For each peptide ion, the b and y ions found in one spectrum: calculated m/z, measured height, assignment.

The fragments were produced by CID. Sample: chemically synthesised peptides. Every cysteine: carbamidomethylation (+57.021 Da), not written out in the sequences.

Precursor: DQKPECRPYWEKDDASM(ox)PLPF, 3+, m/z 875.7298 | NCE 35
x 244.093 abundance 1 assignment b2
x 263.139 abundance 9 assignment y2
x 372.188 abundance 1 assignment b3
x 376.223 abundance 1 assignment y3
x 379.661 abundance 1 assignment b6^2
x 457.711 abundance 1 assignment b7^2
x 469.241 abundance 1 assignment b4
x 473.276 abundance 2 assignment y4
x 506.237 abundance 1 assignment b8^2
x 568.768 abundance 1 assignment y10^2
x 598.283 abundance 1 assignment b5
x 620.311 abundance 1 assignment y5
x 633.290 abundance 1 assignment y11^2
x 680.809 abundance 1 assignment b10^2
x 707.343 abundance 2 assignment y6
x 726.329 abundance 1 assignment y12^2
x 745.330 abundance 3 assignment b11^2
x 758.314 abundance 1 assignment b6
x 778.380 abundance 1 assignment y7
x 809.378 abundance 1 assignment b12^2
x 856.387 abundance 1 assignment y14^2
x 893.407 abundance 1 assignment y8
x 914.415 abundance 2 assignment b7
x 924.404 abundance 4 assignment b14^2
x 934.438 abundance 1 assignment y15^2
x 959.923 abundance 3 assignment b15^2
x 1003.439 abundance 2 assignment b16^2
x 1008.434 abundance 1 assignment y9
x 1011.468 abundance 2 assignment b8
x 1014.453 abundance 2 assignment y16^2
x 1076.957 abundance 14 assignment b17^2
x 1078.974 abundance 1 assignment y17^2
x 1125.483 abundance 5 assignment b18^2
x 1127.501 abundance 20 assignment y18^2
x 1136.529 abundance 1 assignment y10
x 1174.531 abundance 6 assignment b9
x 1182.025 abundance 100 assignment b19^2
x 1191.548 abundance 3 assignment y19^2
x 1230.552 abundance 1 assignment b20^2
x 1255.578 abundance 1 assignment y20^2
x 1265.572 abundance 1 assignment y11
x 1360.610 abundance 1 assignment b10
x 1451.651 abundance 1 assignment y12
x 1489.653 abundance 1 assignment b11
x 1711.767 abundance 1 assignment y14
x 1732.775 abundance 1 assignment b13
x 1847.802 abundance 1 assignment b14
x 1918.839 abundance 1 assignment b15

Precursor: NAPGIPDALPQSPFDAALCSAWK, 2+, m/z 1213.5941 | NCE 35
x 340.162 abundance 1 assignment b4
x 404.229 abundance 1 assignment y3
x 453.246 abundance 4 assignment b5
x 491.261 abundance 1 assignment y4
x 550.298 abundance 1 assignment b6
x 633.303 abundance 1 assignment y11^2
x 651.292 abundance 2 assignment y5
x 665.325 abundance 1 assignment b7
x 736.362 abundance 1 assignment b8
x 740.848 abundance 1 assignment y13^2
x 764.376 abundance 2 assignment y6
x 789.375 abundance 2 assignment y14^2
x 835.413 abundance 1 assignment y7
x 845.917 abundance 1 assignment y15^2
x 849.446 abundance 11 assignment b9
x 881.435 abundance 1 assignment y16^2
x 906.450 abundance 6 assignment y8
x 938.949 abundance 1 assignment y17^2
x 946.499 abundance 1 assignment b10
x 987.475 abundance 30 assignment y18^2
x 1021.477 abundance 1 assignment y9
x 1044.017 abundance 1 assignment y19^2
x 1072.528 abundance 1 assignment y20^2
x 1074.558 abundance 1 assignment b11
x 1121.054 abundance 100 assignment y21^2
x 1156.573 abundance 5 assignment y22^2
x 1161.590 abundance 2 assignment b12
x 1168.546 abundance 1 assignment y10
x 1265.598 abundance 6 assignment y11
x 1352.630 abundance 5 assignment y12
x 1405.711 abundance 1 assignment b14
x 1480.689 abundance 1 assignment y13
x 1520.738 abundance 2 assignment b15
x 1577.742 abundance 51 assignment y14
x 1591.775 abundance 1 assignment b16
x 1662.812 abundance 1 assignment b17
x 1690.826 abundance 4 assignment y15
x 1761.863 abundance 5 assignment y16
x 1775.896 abundance 1 assignment b18
x 1876.890 abundance 1 assignment y17
x 1935.927 abundance 1 assignment b19
x 1973.943 abundance 19 assignment y18

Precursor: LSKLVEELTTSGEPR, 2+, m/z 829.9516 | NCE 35
x 272.172 abundance 32 assignment y2
x 329.218 abundance 6 assignment b3
x 374.185 abundance 1 assignment y7^2
x 400.232 abundance 1 assignment b7^2
x 401.214 abundance 5 assignment y3
x 442.302 abundance 26 assignment b4
x 458.236 abundance 19 assignment y4
x 495.249 abundance 1 assignment y9^2
x 507.298 abundance 1 assignment b9^2
x 541.371 abundance 28 assignment b5
x 545.268 abundance 33 assignment y5
x 601.337 abundance 1 assignment b11^2
x 609.304 abundance 2 assignment y11^2
x 646.315 abundance 44 assignment y6
x 670.413 abundance 19 assignment b6
x 694.369 abundance 2 assignment b13^2
x 729.894 abundance 57 assignment y13^2
x 747.363 abundance 74 assignment y7
x 773.410 abundance 17 assignment y14^2
x 799.456 abundance 22 assignment b7
x 860.447 abundance 43 assignment y8
x 912.540 abundance 36 assignment b8
x 989.490 abundance 60 assignment y9
x 1013.588 abundance 25 assignment b9
x 1114.635 abundance 16 assignment b10
x 1118.532 abundance 100 assignment y10
x 1201.667 abundance 16 assignment b11
x 1217.601 abundance 79 assignment y11
x 1258.689 abundance 8 assignment b12
x 1330.685 abundance 39 assignment y12
x 1387.731 abundance 51 assignment b13
x 1458.780 abundance 1 assignment y13
x 1484.784 abundance 1 assignment b14

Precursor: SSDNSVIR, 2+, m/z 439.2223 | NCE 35
x 175.071 abundance 59 assignment b2
x 175.119 abundance 59 assignment y1
x 288.203 abundance 36 assignment y2
x 290.098 abundance 8 assignment b3
x 294.677 abundance 2 assignment y5^2
x 352.190 abundance 5 assignment y6^2
x 387.271 abundance 30 assignment y3
x 395.706 abundance 17 assignment y7^2
x 404.141 abundance 14 assignment b4
x 474.303 abundance 31 assignment y4
x 491.173 abundance 10 assignment b5
x 588.346 abundance 27 assignment y5
x 590.242 abundance 8 assignment b6
x 703.326 abundance 100 assignment b7
x 703.373 abundance 100 assignment y6
x 790.405 abundance 4 assignment y7

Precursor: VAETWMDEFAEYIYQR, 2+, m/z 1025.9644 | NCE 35
x 300.155 abundance 1 assignment b3
x 303.178 abundance 5 assignment y2
x 401.203 abundance 4 assignment b4
x 466.241 abundance 97 assignment y3
x 545.272 abundance 1 assignment y8^2
x 579.325 abundance 62 assignment y4
x 587.282 abundance 9 assignment b5
x 667.307 abundance 1 assignment y10^2
x 718.323 abundance 9 assignment b6
x 742.388 abundance 100 assignment y5
x 825.867 abundance 6 assignment y12^2
x 833.350 abundance 12 assignment b7
x 871.431 abundance 73 assignment y6
x 876.390 abundance 8 assignment y13^2
x 940.912 abundance 2 assignment y14^2
x 942.468 abundance 77 assignment y7
x 962.392 abundance 19 assignment b8
x 976.430 abundance 2 assignment y15^2
x 1089.536 abundance 59 assignment y8
x 1109.461 abundance 25 assignment b9
x 1180.498 abundance 26 assignment b10
x 1218.579 abundance 29 assignment y9
x 1309.541 abundance 31 assignment b11
x 1333.606 abundance 62 assignment y10
x 1464.646 abundance 58 assignment y11
x 1472.604 abundance 27 assignment b12
x 1585.688 abundance 39 assignment b13
x 1650.726 abundance 15 assignment y12
x 1748.751 abundance 6 assignment b14
x 1751.773 abundance 5 assignment y13
x 1876.810 abundance 5 assignment b15
x 1880.816 abundance 1 assignment y14

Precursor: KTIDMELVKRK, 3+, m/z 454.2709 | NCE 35
x 147.113 abundance 1 assignment y1
x 152.111 abundance 1 assignment y2^2
x 172.121 abundance 1 assignment b3^2
x 216.158 abundance 1 assignment y3^2
x 230.150 abundance 1 assignment b2
x 265.692 abundance 1 assignment y4^2
x 295.154 abundance 1 assignment b5^2
x 303.214 abundance 2 assignment y2
x 322.234 abundance 10 assignment y5^2
x 343.234 abundance 1 assignment b3
x 359.676 abundance 1 assignment b6^2
x 386.756 abundance 1 assignment y6^2
x 416.218 abundance 1 assignment b7^2
x 431.309 abundance 5 assignment y3
x 452.276 abundance 1 assignment y7^2
x 458.261 abundance 1 assignment b4
x 509.789 abundance 5 assignment y8^2
x 529.799 abundance 1 assignment b9^2
x 530.377 abundance 4 assignment y4
x 566.331 abundance 15 assignment y9^2
x 589.301 abundance 1 assignment b5
x 607.850 abundance 14 assignment b10^2
x 616.855 abundance 100 assignment y10^2
x 643.461 abundance 2 assignment y5
x 718.344 abundance 2 assignment b6
x 772.504 abundance 1 assignment y6
x 831.428 abundance 1 assignment b7
x 903.544 abundance 1 assignment y7
x 930.496 abundance 1 assignment b8
x 1018.571 abundance 1 assignment y8
x 1058.591 abundance 1 assignment b9

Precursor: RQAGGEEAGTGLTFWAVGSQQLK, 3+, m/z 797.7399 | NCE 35
x 235.627 abundance 1 assignment b5^2
x 260.197 abundance 5 assignment y2
x 285.167 abundance 1 assignment b2
x 300.148 abundance 4 assignment b6^2
x 302.177 abundance 1 assignment y5^2
x 356.204 abundance 1 assignment b3
x 380.222 abundance 2 assignment y7^2
x 388.255 abundance 14 assignment y3
x 413.226 abundance 5 assignment b4
x 470.247 abundance 3 assignment b5
x 479.223 abundance 5 assignment b10^2
x 507.734 abundance 2 assignment b11^2
x 516.314 abundance 15 assignment y4
x 564.276 abundance 7 assignment b12^2
x 582.314 abundance 9 assignment y10^2
x 599.290 abundance 11 assignment b6
x 603.346 abundance 53 assignment y5
x 614.799 abundance 15 assignment b13^2
x 660.367 abundance 76 assignment y6
x 688.334 abundance 26 assignment b14^2
x 689.380 abundance 24 assignment y12^2
x 717.891 abundance 27 assignment y13^2
x 728.332 abundance 8 assignment b7
x 759.436 abundance 37 assignment y7
x 768.414 abundance 20 assignment y14^2
x 781.373 abundance 75 assignment b15^2
x 799.369 abundance 1 assignment b8
x 816.892 abundance 31 assignment b16^2
x 830.473 abundance 23 assignment y8
x 832.444 abundance 14 assignment y16^2
x 856.391 abundance 7 assignment b9
x 866.426 abundance 100 assignment b17^2
x 894.937 abundance 63 assignment b18^2
x 938.453 abundance 33 assignment b19^2
x 957.438 abundance 7 assignment b10
x 1002.482 abundance 41 assignment b20^2
x 1014.460 abundance 7 assignment b11
x 1016.552 abundance 22 assignment y9
x 1018.508 abundance 13 assignment y20^2
x 1054.026 abundance 7 assignment y21^2
x 1066.511 abundance 36 assignment b21^2
x 1123.053 abundance 70 assignment b22^2
x 1127.544 abundance 5 assignment b12
x 1163.621 abundance 10 assignment y10
x 1228.592 abundance 4 assignment b13
x 1264.668 abundance 5 assignment y11
x 1375.660 abundance 2 assignment b14
x 1377.753 abundance 4 assignment y12

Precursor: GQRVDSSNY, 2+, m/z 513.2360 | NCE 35
x 182.081 abundance 43 assignment y1
x 186.087 abundance 7 assignment b2
x 221.132 abundance 1 assignment b4^2
x 296.124 abundance 39 assignment y2
x 322.162 abundance 1 assignment b6^2
x 342.188 abundance 23 assignment b3
x 383.156 abundance 19 assignment y3
x 420.696 abundance 1 assignment y7^2
x 422.699 abundance 83 assignment b8^2
x 441.257 abundance 37 assignment b4
x 470.188 abundance 34 assignment y4
x 484.725 abundance 79 assignment y8^2
x 556.284 abundance 64 assignment b5
x 585.215 abundance 15 assignment y5
x 643.316 abundance 35 assignment b6
x 684.284 abundance 17 assignment y6
x 730.348 abundance 66 assignment b7
x 840.385 abundance 13 assignment y7
x 844.391 abundance 100 assignment b8
x 968.443 abundance 1 assignment y8

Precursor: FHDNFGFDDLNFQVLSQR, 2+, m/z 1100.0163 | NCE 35
x 390.210 abundance 24 assignment y3
x 400.162 abundance 13 assignment b3
x 503.294 abundance 45 assignment y4
x 514.204 abundance 12 assignment b4
x 548.212 abundance 1 assignment b9^2
x 602.362 abundance 32 assignment y5
x 610.325 abundance 1 assignment y10^2
x 661.273 abundance 35 assignment b5
x 667.839 abundance 1 assignment y11^2
x 718.294 abundance 16 assignment b6
x 730.421 abundance 42 assignment y6
x 735.310 abundance 1 assignment b12^2
x 741.373 abundance 1 assignment y12^2
x 769.884 abundance 1 assignment y13^2
x 799.339 abundance 1 assignment b13^2
x 843.418 abundance 2 assignment y14^2
x 865.363 abundance 31 assignment b7
x 877.489 abundance 44 assignment y7
x 900.439 abundance 2 assignment y15^2
x 905.415 abundance 1 assignment b15^2
x 948.931 abundance 5 assignment b16^2
x 957.953 abundance 7 assignment y16^2
x 980.390 abundance 57 assignment b8
x 991.532 abundance 65 assignment y8
x 1026.482 abundance 37 assignment y17^2
x 1104.616 abundance 31 assignment y9
x 1208.501 abundance 34 assignment b10
x 1219.643 abundance 92 assignment y10
x 1322.544 abundance 28 assignment b11
x 1334.670 abundance 70 assignment y11
x 1469.612 abundance 36 assignment b12
x 1481.738 abundance 31 assignment y12
x 1538.760 abundance 100 assignment y13
x 1597.671 abundance 24 assignment b13
x 1685.828 abundance 28 assignment y14
x 1696.739 abundance 38 assignment b14
x 1799.871 abundance 37 assignment y15
x 1809.823 abundance 38 assignment b15
x 1896.855 abundance 8 assignment b16
x 1914.898 abundance 47 assignment y16

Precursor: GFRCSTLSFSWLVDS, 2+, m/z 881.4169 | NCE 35
x 320.145 abundance 5 assignment y3
x 361.198 abundance 5 assignment b3
x 433.229 abundance 8 assignment y4
x 455.216 abundance 2 assignment b8^2
x 521.229 abundance 4 assignment b4
x 572.266 abundance 4 assignment b10^2
x 608.261 abundance 7 assignment b5
x 619.309 abundance 16 assignment y5
x 665.306 abundance 13 assignment b11^2
x 706.341 abundance 21 assignment y6
x 709.309 abundance 13 assignment b6
x 721.848 abundance 42 assignment b12^2
x 771.382 abundance 79 assignment b13^2
x 779.372 abundance 14 assignment y13^2
x 822.393 abundance 49 assignment b7
x 828.896 abundance 100 assignment b14^2
x 853.409 abundance 58 assignment y7
x 909.425 abundance 18 assignment b8
x 940.441 abundance 22 assignment y8
x 1053.525 abundance 7 assignment y9
x 1056.493 abundance 37 assignment b9
x 1143.525 abundance 25 assignment b10
x 1154.573 abundance 4 assignment y10
x 1241.605 abundance 2 assignment y11
x 1329.604 abundance 34 assignment b11
x 1401.635 abundance 2 assignment y12
x 1442.688 abundance 24 assignment b12
x 1541.757 abundance 2 assignment b13
x 1557.737 abundance 1 assignment y13
x 1656.784 abundance 1 assignment b14

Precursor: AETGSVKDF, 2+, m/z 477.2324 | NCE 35
x 166.086 abundance 28 assignment y1
x 201.087 abundance 59 assignment b2
x 254.642 abundance 1 assignment y4^2
x 281.113 abundance 18 assignment y2
x 298.158 abundance 2 assignment y5^2
x 302.135 abundance 21 assignment b3
x 326.669 abundance 1 assignment y6^2
x 337.179 abundance 4 assignment b7^2
x 359.156 abundance 9 assignment b4
x 377.193 abundance 20 assignment y7^2
x 394.693 abundance 43 assignment b8^2
x 409.208 abundance 13 assignment y3
x 446.188 abundance 21 assignment b5
x 508.277 abundance 9 assignment y4
x 545.257 abundance 9 assignment b6
x 595.309 abundance 7 assignment y5
x 652.330 abundance 27 assignment y6
x 673.352 abundance 17 assignment b7
x 753.378 abundance 100 assignment y7
x 788.378 abundance 24 assignment b8
x 882.420 abundance 1 assignment y8

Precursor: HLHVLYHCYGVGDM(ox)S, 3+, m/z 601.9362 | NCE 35
x 244.142 abundance 1 assignment b4^2
x 251.150 abundance 2 assignment b2
x 253.085 abundance 3 assignment y2
x 300.684 abundance 1 assignment b5^2
x 368.112 abundance 1 assignment y3
x 382.216 abundance 1 assignment b6^2
x 388.209 abundance 1 assignment b3
x 425.134 abundance 9 assignment y4
x 450.746 abundance 2 assignment b7^2
x 487.278 abundance 1 assignment b4
x 521.192 abundance 1 assignment y9^2
x 524.202 abundance 2 assignment y5
x 530.761 abundance 3 assignment b8^2
x 581.224 abundance 64 assignment y6
x 600.362 abundance 1 assignment b5
x 602.724 abundance 1 assignment y10^2
x 612.293 abundance 8 assignment b9^2
x 640.803 abundance 13 assignment b10^2
x 659.266 abundance 1 assignment y11^2
x 690.338 abundance 100 assignment b11^2
x 708.800 abundance 1 assignment y12^2
x 718.848 abundance 20 assignment b12^2
x 744.287 abundance 1 assignment y7
x 763.425 abundance 1 assignment b6
x 776.362 abundance 82 assignment b13^2
x 777.329 abundance 8 assignment y13^2
x 833.871 abundance 1 assignment y14^2
x 849.879 abundance 31 assignment b14^2
x 900.484 abundance 1 assignment b7
x 904.318 abundance 1 assignment y8
x 1041.376 abundance 1 assignment y9
x 1060.515 abundance 1 assignment b8
x 1204.440 abundance 1 assignment y10
x 1280.599 abundance 1 assignment b10
x 1317.524 abundance 1 assignment y11
x 1379.668 abundance 1 assignment b11